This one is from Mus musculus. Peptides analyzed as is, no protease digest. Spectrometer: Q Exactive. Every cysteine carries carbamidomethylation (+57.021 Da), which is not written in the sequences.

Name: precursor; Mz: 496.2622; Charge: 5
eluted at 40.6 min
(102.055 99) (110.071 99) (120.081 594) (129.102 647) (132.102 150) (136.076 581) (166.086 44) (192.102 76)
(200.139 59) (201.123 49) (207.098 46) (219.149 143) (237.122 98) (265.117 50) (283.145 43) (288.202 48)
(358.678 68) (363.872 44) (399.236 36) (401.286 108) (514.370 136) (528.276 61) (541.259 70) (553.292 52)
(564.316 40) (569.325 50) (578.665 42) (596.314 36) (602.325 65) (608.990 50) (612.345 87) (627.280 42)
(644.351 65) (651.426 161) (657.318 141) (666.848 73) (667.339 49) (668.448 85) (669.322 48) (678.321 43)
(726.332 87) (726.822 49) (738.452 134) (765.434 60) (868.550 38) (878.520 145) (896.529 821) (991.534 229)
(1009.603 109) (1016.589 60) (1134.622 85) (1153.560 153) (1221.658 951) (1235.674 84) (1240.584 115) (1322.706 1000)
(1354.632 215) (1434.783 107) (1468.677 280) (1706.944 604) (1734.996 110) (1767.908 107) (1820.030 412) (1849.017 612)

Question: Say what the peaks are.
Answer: y1 +L (132.10), y2 +R (288.20), y3 +L (401.29), y4 +L (514.37), y5 +H (651.43), y6 +S (738.45), y8 +GT (896.53), y9 +L (1009.60), b10 (1153.56), b11 +S (1240.58), b12 +N (1354.63), b13 +N (1468.68), y8-H2O (878.52), b13-NH3 2+ (726.33), a2 (219.15), E immonium (102.06), H immonium (110.07), F immonium (120.08), Y immonium (136.08)

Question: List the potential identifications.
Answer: FVKAGSRYEDSNNLGTSHLLRL
P(correct): 0.99

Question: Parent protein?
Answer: Cytochrome b-c1 complex subunit 2, mitochondrial (Uqcrc2, Q9DB77), residues 64 to 85.

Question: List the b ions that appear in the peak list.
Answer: b10, b11, b12 and b13.